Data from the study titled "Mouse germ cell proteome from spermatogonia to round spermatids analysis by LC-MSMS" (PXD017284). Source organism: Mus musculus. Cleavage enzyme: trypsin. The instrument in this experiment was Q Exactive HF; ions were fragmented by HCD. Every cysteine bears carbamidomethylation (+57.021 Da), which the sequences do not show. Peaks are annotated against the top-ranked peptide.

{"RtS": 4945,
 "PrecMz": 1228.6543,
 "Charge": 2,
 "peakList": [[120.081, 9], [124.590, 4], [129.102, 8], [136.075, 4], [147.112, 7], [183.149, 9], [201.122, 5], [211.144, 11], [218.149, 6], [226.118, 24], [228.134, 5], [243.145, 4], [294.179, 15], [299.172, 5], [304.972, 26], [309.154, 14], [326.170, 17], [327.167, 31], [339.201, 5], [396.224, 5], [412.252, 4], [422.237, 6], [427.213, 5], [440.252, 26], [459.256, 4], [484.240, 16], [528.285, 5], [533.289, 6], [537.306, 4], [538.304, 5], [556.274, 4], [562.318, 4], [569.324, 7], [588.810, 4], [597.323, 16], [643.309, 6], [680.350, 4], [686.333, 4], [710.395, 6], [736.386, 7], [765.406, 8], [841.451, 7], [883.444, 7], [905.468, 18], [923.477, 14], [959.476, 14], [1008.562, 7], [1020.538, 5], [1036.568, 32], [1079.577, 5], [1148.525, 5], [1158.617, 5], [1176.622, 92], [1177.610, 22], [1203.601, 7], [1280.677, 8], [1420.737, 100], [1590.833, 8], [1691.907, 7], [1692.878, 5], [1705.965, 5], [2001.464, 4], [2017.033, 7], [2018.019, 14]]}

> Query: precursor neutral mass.
Using (m/z − 1.00728) × 2, the mass is 2455.294 Da.

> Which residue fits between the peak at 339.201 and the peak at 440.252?
Observed difference: 101.051. Matching residue: threonine (T). Residue mass: 101.048.

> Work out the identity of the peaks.
120.081: imm F, 129.102: y1-H2O+, 147.112: y1+, 183.149: a2+, 201.122: y2-NH3+, 211.144: b2+, 218.149: y2+, 226.118: internal PQ, 294.179: internal PPV, 309.154: internal PQT-H2O, 326.170: internal PLD, 327.167: internal PQT, 339.201: b3+, 412.252: a4+, 422.237: b4-H2O+, 427.213: internal TPLD, 440.252: b4+, 484.240: internal PLDTG, 537.306: b5+, 538.304: internal PFPPV, 562.318: y6+, 588.810: y12++, 597.323: internal PLDTGI, 736.386: y8+, 765.406: b7+, 883.444: y9+, 905.468: b9-H2O+, 923.477: b9+, 1008.562: a10+, 1036.568: b10+, 1079.577: y11+, 1158.617: y12-H2O+, 1176.622: y12+, 1280.677: b12+, 1420.737: y14+, 1590.833: y16+, 1691.907: y17+, 2017.033: y20+

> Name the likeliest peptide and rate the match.
  LPQTPLDTGIPFPPVFSSSSAVAK, probability 99%